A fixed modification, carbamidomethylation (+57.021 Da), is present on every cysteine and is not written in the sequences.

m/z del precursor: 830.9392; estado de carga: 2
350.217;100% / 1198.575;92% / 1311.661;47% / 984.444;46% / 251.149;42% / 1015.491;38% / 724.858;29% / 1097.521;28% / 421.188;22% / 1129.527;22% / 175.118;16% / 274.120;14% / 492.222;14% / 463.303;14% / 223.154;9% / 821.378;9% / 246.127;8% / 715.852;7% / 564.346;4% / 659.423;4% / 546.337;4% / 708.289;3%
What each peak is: 175.118 is y1+, 492.222 is y4+, 708.289 is y6+, 821.378 is y7+, 984.444 is y8+, 1097.521 is y9+, 1198.575 is y10+, 1311.661 is y11+, 724.858 is y12++, 350.217 is b3+, 463.303 is b4+, 564.346 is b5+, 715.852 is y12-H2O++, 546.337 is b5-H2O+, 659.423 is b6-H2O+, 223.154 is int. LH-CO, 251.149 is int. LH
Call: VLHLTIYLTDMADR
Match confidence: 99%
Molecular formula: C74H121N19O22S
Calculated mass: 1659.8654 Da
Error: -1.0 ppm
Intensity explained: 82%
Species: Pseudomonas putida
Order not shown by the fragments: V1-L2, T9-D10, M11-D13

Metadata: The sample material stems from Pseudomonas putida KT2440. Experimental condition: strain: PaW85 (KT2440 isogenic); material: whole cells; genotype: wild type; medium: M9 glucose + casamino acids; time: mid-log phase. Digestion enzyme: trypsin. Instrument of acquisition: LTQ Orbitrap XL.